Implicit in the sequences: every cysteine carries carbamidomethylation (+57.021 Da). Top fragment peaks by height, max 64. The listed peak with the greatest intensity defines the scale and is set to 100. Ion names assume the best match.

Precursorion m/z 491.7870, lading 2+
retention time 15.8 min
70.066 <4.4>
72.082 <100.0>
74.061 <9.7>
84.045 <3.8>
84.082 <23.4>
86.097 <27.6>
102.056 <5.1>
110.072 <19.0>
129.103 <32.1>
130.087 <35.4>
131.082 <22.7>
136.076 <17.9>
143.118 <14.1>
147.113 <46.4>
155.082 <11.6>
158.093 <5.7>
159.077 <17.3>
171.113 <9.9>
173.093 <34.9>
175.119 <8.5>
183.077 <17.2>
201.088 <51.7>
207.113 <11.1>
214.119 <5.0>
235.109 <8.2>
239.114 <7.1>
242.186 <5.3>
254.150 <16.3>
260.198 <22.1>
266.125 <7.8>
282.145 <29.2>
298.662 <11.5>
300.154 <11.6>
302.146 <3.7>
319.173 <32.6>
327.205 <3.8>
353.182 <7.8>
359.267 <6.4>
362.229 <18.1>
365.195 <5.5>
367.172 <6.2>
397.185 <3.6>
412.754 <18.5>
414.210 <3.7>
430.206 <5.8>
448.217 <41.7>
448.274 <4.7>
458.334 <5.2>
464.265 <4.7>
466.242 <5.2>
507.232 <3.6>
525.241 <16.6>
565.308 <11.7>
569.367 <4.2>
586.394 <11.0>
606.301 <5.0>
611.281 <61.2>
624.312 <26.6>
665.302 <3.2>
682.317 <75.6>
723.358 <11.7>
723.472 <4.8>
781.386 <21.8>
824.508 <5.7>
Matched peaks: 72.082: imm(V); 147.113: y(1); 130.087: y(1)-NH3; 129.103: y(1)-H2O; 86.097: imm(L/I); 624.312: b(6); 84.082: imm(K-NH3); 131.082: a(2); 260.198: y(2); 110.072: imm(H); 412.754: y(7)^2; 362.229: y(6)^2; 159.077: b(2); 525.241: b(5); 586.394: y(5); 74.061: imm(T); 359.267: y(3); 367.172: int. THQ; 824.508: y(7); 365.195: int. HQV; 242.186: y(2)-H2O; 466.242: int. THQV; 458.334: y(4); 606.301: b(6)-H2O; 464.265: int. HQVV; 448.274: y(8)^2; 569.367: y(5)-NH3; 327.205: int. QVV; 84.045: imm(Q-NH3); 507.232: b(5)-H2O; 397.185: b(4)
Candidate: SATHQVVLK
Assignment confidence: 0.99
PTMs: none | Theoretical neutral mass: 981.5607 Da | Precursor error: -1.3 ppm | Explained intensity: 47% | Species: Gibberella zeae | Observed mass: 981.559 Da | Residues whose order the peaks leave open: none
Likely interfering peptide: EAVAYESGR (2+, m/z 491.24): 175.119: y(1); 201.088: b(2); 300.154: b(3); 319.173: y(3); 448.217: y(4); 611.281: y(5); 682.317: y(6); 781.386: y(7)

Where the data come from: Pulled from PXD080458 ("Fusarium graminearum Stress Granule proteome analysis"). The sample material stems from Fusarium graminearum. Sample details: extract: stress granule-enriched fraction. enzyme=trypsin. For these measurements the instrument was Q Exactive.